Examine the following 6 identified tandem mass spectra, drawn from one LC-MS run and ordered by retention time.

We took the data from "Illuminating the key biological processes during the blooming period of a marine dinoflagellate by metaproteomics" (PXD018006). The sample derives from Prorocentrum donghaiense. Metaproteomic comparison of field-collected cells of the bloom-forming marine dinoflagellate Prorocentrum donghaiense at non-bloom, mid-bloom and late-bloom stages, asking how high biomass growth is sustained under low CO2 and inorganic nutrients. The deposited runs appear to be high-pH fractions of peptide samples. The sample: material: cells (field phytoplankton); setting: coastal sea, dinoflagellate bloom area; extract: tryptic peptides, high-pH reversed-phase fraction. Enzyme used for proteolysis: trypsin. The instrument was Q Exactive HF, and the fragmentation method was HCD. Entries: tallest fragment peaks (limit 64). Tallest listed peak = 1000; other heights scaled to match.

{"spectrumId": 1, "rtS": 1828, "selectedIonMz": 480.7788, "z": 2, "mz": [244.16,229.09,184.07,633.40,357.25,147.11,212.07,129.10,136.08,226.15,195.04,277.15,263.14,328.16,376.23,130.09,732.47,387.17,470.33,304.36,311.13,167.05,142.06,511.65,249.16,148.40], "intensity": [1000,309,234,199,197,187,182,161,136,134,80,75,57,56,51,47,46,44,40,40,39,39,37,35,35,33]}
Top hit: NNVYLLPK
Chance of being right: 0.99
Marked peaks:
y1 +K	147.11
y2 +P	244.16
y3 +L	357.25
y4 +L	470.33
y5 +Y	633.40
y6 +V	732.47
b2 +NN	229.09
b3 +V	328.16
y1-18	129.10
y1-17	130.09
y2-18	226.15
b2-17	212.07
b3-17	311.13
int(YL-28)	249.16
int(VY)	263.14
int(YL)	277.15
imm(Y)	136.08

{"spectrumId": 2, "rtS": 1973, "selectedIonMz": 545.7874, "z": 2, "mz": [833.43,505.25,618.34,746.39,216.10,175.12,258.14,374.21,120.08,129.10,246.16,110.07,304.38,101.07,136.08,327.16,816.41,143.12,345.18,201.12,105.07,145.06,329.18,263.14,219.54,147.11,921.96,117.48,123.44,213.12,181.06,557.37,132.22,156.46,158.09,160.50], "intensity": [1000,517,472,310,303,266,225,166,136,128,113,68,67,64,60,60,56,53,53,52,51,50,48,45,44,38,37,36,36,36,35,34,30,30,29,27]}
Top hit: SGISQLMQAR
Chance of being right: 0.99
Marked peaks:
y1 +R	175.12
y2 +A	246.16
y3 +Q	374.21
y4 +M	505.25
y5 +L	618.34
y6 +Q	746.39
y7 +S	833.43
b2 +SG	145.06
b3 +I	258.14
b4 +S	345.18
y1-17	158.09
y7-17	816.41
b4-18	327.16
int(IS)	201.12
int(SQ)	216.10
int(ISQ)	329.18
imm(Q)	101.07

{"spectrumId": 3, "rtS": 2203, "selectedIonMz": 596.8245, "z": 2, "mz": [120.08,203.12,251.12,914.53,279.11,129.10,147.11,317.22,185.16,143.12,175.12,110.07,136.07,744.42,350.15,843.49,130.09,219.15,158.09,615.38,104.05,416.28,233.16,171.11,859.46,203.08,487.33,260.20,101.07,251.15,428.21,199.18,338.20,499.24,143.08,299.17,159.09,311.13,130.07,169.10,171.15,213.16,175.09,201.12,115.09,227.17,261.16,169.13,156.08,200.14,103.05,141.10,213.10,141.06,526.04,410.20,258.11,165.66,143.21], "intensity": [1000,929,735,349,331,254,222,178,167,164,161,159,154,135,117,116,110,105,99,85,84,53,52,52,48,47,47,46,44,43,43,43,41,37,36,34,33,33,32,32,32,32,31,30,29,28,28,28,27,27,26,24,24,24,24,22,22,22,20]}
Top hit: FMAVEQAVGLK
Chance of being right: 0.99
Marked peaks:
y1 +K	147.11
y2 +L	260.20
y3 +G	317.22
y4 +V	416.28
y5 +A	487.33
y6 +Q	615.38
y7 +E	744.42
y8 +V	843.49
y9 +A	914.53
b2 +FM	279.11
b3 +A	350.15
y1-18	129.10
y1-17	130.09
a2	251.12
int(AV-28)	143.12
int(AV)	171.11
int(MA-28)	175.09
int(MA)	203.08
int(QAV)	299.17
int(AVEQ)	428.21
imm(Q)	101.07
imm(M)	104.05
imm(F)	120.08

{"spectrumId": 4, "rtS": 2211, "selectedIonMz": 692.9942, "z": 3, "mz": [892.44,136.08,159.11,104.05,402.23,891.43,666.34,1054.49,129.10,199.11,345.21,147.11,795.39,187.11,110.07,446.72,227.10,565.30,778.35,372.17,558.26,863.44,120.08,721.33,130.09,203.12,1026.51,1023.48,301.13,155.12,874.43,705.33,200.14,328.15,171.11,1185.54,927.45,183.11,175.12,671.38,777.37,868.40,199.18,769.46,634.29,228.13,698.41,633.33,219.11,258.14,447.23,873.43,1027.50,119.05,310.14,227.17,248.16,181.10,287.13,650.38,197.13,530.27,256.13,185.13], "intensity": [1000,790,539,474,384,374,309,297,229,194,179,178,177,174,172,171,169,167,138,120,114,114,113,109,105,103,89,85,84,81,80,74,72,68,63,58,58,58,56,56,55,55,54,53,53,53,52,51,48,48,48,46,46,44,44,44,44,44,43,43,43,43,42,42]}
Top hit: SVAYHYGLYMPETYGPTK
Chance of being right: 0.99
Marked peaks:
y1 +K	147.11
y2 +T	248.16
y3 +P	345.21
y4 +G	402.23
y5 +Y	565.30
y6 +T	666.34
y7 +E	795.39
y8 +P	892.44
y8^2	446.72
y9 +M	1023.48
b2 +SV	187.11
b3 +A	258.14
b6 +YHY	721.33
b7 +G	778.35
b8 +L	891.43
b9 +Y	1054.49
b10 +M	1185.54
y1-18	129.10
y1-17	130.09
y7-18	777.37
y8-18	874.43
b8-18	873.43
a2	159.11
a8	863.44
int(VA)	171.11
int(PT-18)	181.10
int(PT)	199.11
int(PE)	227.10
int(GPT)	256.13
int(YH)	301.13
int(PET-18)	310.14
int(PET)	328.15
int(AYH)	372.17
imm(M)	104.05
imm(H)	110.07
imm(Y)	136.08

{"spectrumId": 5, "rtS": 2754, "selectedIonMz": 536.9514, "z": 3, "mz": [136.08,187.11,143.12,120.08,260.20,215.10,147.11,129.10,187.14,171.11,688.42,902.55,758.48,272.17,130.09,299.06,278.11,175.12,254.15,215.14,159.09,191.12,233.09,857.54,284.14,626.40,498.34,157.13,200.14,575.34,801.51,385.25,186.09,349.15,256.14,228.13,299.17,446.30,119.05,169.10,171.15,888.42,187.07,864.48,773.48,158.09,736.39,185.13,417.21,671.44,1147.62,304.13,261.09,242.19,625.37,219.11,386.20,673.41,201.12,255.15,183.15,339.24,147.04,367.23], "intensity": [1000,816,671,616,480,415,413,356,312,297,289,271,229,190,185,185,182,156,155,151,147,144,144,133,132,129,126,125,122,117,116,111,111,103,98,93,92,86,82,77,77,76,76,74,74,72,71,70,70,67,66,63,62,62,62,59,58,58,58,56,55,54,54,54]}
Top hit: YNALPWKDFVDIK
Chance of being right: 0.99
Marked peaks:
y1 +K	147.11
y2 +I	260.20
y6	736.39
y7 +K	864.48
y9 +PW	1147.62
b2 +YN	278.11
b3 +A	349.15
y1-18	129.10
y1-17	130.09
y2-18	242.19
b2-17	261.09
int(NAL)	299.17
imm(F)	120.08
imm(Y)	136.08
imm(W)	159.09

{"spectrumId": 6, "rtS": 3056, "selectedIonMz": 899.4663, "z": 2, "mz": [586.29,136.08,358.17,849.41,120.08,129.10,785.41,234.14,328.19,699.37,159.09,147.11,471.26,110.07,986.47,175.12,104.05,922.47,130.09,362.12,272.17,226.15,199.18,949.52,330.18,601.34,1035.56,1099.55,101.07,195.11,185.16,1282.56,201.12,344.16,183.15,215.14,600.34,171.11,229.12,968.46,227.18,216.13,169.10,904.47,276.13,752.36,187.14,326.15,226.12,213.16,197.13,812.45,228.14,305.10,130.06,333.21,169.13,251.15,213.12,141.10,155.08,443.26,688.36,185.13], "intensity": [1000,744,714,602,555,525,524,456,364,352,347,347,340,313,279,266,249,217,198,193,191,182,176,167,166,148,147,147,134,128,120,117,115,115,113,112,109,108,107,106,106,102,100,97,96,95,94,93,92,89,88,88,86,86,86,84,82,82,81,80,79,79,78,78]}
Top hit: [-17.0265]-QFVLDIIHPSM[+15.9949]ANVSK
Chance of being right: 0.99
Marked peaks:
y1 +K	147.11
y2 +S	234.14
y3 +V	333.21
y7	752.36
y8 +P	849.41
y9 +H	986.47
y10 +I	1099.55
b3 +[-17.0265]-QFV	358.17
b4 +L	471.26
b5 +D	586.29
b6 +I	699.37
b7 +I	812.45
b8 +H	949.52
y1-18	129.10
y1-17	130.09
y2-18	216.13
y7-64	688.36
y8-64	785.41
y9-64	922.47
y9-18	968.46
a3	330.18
a4	443.26
int(VL-28)	185.16
int(II-28)	199.18
int(LD-28)	201.12
int(VL)	213.16
int(II)	227.18
int(LD)	229.12
int(IH)	251.15
int(VLD)	328.19
imm(Q)	101.07
imm(M)	104.05
imm(H)	110.07
imm(F)	120.08